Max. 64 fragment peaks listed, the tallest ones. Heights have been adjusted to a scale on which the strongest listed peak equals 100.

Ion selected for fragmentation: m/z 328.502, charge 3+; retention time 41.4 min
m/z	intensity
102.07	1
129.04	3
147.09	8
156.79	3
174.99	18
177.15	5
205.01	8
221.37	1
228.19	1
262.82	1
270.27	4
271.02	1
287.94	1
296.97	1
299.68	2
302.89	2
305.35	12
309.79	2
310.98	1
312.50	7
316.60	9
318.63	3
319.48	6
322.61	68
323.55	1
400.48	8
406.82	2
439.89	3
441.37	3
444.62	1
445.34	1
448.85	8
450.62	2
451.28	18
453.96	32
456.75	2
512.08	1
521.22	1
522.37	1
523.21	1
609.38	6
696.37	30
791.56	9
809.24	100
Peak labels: 147.09 a2, 174.99 b2 or y1, 270.27 b3-H2O, 305.35 y5 2+, 322.61 parent-H2O 3+, 439.89 y8-H2O 2+, 441.37 y3, 448.85 y8 2+, 609.38 y5, 696.37 y6, 809.24 b8 or y7
Candidates:
1. SSLSPAEHR, 99%
Mods: none
Share of listed intensity explained: 64%
Cleavages seen: 4 of 8
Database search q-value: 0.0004
Protein: Spider silk-constituting element SpiCE-NMa4 (SpiCE-NMa4, A0A8X7BL84)
Position in protein: 111-119
Species: Trichonephila clavipes

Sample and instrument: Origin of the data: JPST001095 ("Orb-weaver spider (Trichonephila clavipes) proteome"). The sample was prepared from Trichonephila clavipes. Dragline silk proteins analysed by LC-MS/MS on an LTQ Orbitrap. The sample: material: dragline silk. The peptides result from digestion with trypsin. Acquisition was done on LTQ Orbitrap. Fragments were measured at unit resolution, so match them within 0.5 m/z.